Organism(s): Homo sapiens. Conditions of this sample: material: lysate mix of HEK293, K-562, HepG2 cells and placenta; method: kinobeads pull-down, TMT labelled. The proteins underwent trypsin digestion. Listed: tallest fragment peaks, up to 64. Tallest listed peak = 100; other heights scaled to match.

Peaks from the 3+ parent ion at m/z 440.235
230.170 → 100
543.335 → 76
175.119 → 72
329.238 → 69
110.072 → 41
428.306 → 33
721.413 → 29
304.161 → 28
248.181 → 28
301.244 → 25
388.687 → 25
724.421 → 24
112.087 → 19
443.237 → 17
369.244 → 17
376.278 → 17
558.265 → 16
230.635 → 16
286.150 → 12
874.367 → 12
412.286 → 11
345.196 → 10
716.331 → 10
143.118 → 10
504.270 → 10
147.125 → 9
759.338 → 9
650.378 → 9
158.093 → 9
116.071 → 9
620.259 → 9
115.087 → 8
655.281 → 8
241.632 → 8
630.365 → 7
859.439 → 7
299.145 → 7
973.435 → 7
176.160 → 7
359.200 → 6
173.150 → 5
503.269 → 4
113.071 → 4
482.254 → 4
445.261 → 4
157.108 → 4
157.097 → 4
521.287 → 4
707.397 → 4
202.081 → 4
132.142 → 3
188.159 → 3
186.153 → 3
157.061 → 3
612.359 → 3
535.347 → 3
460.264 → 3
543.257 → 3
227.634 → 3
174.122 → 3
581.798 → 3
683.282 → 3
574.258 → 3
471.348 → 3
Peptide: (tmt)-VVDSNDRER [0.99]
Modified residues: a TMT 6/10/11-plex tag on the N-terminus
Monoisotopic mass: 1317.6840 Da
Explained intensity: 62%
Backbone bonds with an ion: 7 of 8
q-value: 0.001
Measured neutral mass: 1317.683 Da
Cleavage: one end was not made by the enzyme
What each peak is: 230.170 cleaved tag | 543.335 b3 | 175.119 y1 | 329.238 b1 | 428.306 b2 | 304.161 y2 | 301.244 a1 | 388.687 y6^2+ | 112.087 imm. R-NH3 | 443.237 y3-NH3 | 558.265 y4-NH3 | 230.635 y3^2+ | 286.150 y2-H2O | 874.367 y7-NH3 | 759.338 y6-NH3 | 158.093 y1-NH3 | 630.365 b4 | 859.439 b6 | 973.435 y8-NH3 | 157.108 y1-H2O | 202.081 int. SN | 612.359 b4-H2O | 460.264 y3